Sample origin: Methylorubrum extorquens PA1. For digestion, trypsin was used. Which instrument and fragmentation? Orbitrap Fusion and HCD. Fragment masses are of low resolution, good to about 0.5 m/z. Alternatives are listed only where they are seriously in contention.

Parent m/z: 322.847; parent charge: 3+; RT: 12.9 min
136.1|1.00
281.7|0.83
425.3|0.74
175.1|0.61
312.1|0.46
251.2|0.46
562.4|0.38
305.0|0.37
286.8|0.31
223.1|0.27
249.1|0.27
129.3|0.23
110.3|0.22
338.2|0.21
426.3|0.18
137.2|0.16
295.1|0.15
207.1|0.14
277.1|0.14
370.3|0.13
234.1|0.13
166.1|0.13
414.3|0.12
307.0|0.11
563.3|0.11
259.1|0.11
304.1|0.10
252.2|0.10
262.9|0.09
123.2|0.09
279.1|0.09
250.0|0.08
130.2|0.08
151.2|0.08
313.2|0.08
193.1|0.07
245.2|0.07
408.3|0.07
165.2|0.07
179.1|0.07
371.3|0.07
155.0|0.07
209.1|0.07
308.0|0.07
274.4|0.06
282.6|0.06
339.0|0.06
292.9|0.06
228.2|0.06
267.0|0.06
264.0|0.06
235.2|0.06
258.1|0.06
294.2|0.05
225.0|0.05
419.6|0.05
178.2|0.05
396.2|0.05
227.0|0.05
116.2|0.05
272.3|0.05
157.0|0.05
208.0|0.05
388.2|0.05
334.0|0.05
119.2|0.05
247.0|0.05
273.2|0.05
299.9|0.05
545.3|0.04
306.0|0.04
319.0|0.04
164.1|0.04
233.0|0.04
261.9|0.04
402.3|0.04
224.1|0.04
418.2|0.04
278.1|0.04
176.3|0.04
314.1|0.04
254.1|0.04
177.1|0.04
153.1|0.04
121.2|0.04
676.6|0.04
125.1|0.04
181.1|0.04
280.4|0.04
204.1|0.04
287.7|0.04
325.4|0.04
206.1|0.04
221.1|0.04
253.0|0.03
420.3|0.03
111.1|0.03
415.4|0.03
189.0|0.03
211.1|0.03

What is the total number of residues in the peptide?
Number of residues: 8.

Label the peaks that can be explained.
imm H 110.3
b2 129.3
imm Y 136.1
y1 175.1
b5-18(2+) 262.9
y4(2+) 281.7
y2-17 295.1
y7(3+) 304.1
y2 312.1
y5(2+) 338.2
y3 425.3
y3 M+1 426.3
y4 562.4
y4 M+1 563.3

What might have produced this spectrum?
GAYLHIHR [99%]

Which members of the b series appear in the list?
b2.

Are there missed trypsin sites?
The peptide contains none.